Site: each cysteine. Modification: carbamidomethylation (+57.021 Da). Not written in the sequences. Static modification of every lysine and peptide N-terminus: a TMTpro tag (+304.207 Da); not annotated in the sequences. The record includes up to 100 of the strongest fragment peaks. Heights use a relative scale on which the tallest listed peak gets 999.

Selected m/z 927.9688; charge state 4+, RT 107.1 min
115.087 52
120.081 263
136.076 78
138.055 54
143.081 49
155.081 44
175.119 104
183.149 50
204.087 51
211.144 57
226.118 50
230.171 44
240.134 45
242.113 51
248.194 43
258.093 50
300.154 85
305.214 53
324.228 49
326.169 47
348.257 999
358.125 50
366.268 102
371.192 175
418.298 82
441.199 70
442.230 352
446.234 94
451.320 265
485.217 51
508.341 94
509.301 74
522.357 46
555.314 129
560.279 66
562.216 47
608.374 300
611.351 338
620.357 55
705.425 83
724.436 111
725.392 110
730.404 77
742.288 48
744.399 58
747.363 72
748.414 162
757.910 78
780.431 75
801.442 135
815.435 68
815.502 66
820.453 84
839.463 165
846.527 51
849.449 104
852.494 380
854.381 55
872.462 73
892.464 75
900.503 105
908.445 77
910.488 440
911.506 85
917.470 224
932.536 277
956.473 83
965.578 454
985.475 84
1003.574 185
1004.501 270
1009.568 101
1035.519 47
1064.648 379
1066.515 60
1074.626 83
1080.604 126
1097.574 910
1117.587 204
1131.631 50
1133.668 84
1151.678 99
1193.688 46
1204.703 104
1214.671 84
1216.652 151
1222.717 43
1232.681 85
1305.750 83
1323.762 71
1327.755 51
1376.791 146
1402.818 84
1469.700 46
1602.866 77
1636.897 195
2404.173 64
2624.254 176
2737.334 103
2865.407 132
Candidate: QDLSAIAQTLQEWCVGCEVVLSGIEEQVSR
How sure: high, 90%
Modifications: only the fixed ones
Share of listed intensity explained: 17%
Bond coverage: 12 of 29
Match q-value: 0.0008
From protein: COP9 signalosome subunit 7A (Cops7a, G3V8Z9)
Taxon: Rattus norvegicus
Observed mass: 3707.846 Da
Residues the ladder does not order: Q1-S4, A5-I6, L10-E12, W13-V19, G23-I24, E25-S29
Fragment matches:
m/z 932.536: b6
m/z 1004.501: y9
m/z 917.470: y8
m/z 1117.587: y10
m/z 1003.574: b7
m/z 748.414: b4
m/z 1216.652: y11
m/z 801.442: b5-H2O
m/z 175.119: y1
m/z 1232.681: b9
m/z 1214.671: b9-H2O
m/z 730.404: b4-H2O
m/z 1602.866: b12
m/z 747.363: y6
m/z 305.214: intact tag
m/z 1327.755: b10-H2O
m/z 1131.631: b8

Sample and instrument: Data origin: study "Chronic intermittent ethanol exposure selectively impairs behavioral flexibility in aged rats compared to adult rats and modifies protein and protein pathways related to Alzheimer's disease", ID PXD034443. The sample derives from Rattus norvegicus. Experimental condition: material: hippocampus; time: aged (70 weeks old at start); tmt mix: ethanol gavage and water gavage rats; fraction: 5. Protein cleavage by trypsin. Source instrument: Q Exactive HF.